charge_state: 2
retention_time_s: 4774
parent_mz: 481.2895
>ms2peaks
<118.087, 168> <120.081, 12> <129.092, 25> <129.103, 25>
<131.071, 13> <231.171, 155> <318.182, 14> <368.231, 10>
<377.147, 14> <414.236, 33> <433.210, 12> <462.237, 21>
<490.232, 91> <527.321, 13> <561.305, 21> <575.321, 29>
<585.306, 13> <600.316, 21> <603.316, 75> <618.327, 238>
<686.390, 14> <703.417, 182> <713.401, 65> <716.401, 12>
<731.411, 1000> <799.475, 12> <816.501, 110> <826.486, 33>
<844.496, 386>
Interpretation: KLGDFGLLV - fairly confident or GVKEFGLLV - doubtful
More than one peptide fits the precursor and some of the fragments.
Precursor mass error: +0.0 ppm | Matched intensity: 88% | Organism: Homo sapiens | Precursor neutral mass: 960.564 Da
Assignments (best match): 731.411 is b7 | 844.496 is b8 | 618.327 is b6 | 703.417 is a7 | 118.087 is y1 | 231.171 is y2 | 816.501 is a8 | 713.401 is b7-H2O | 826.486 is b8-H2O | 414.236 is b4 | 561.305 is b5 | 600.316 is b6-H2O | 377.147 is int GDFG | 318.182 is int FGL | 120.081 is imm F | 433.210 is int LGDF

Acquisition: The specimen is from Homo sapiens. The sample: strain: HCT116; material: colon cancer cells. Was there a digestion step? No, the peptides were measured without protease treatment. MS used: Orbitrap Fusion Lumos.